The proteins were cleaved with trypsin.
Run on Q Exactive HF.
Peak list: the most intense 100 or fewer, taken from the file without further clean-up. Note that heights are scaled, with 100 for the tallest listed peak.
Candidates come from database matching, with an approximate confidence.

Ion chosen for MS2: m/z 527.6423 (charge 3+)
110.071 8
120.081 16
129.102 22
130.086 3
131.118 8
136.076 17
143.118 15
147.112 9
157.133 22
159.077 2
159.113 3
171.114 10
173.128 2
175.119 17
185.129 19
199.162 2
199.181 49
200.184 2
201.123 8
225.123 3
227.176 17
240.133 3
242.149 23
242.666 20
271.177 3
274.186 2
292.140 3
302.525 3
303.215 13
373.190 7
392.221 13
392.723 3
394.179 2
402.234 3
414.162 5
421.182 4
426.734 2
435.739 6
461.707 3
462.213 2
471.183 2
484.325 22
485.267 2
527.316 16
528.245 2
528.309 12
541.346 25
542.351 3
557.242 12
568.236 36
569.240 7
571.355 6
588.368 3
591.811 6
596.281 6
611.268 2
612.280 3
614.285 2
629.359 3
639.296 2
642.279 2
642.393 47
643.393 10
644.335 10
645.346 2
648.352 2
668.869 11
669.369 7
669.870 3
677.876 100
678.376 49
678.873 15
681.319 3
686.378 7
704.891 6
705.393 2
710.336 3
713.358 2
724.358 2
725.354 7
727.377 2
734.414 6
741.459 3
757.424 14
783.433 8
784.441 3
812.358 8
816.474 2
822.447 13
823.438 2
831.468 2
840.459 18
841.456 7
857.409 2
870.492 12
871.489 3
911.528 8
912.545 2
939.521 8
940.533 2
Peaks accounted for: no assignments
Proposed peptide: unknown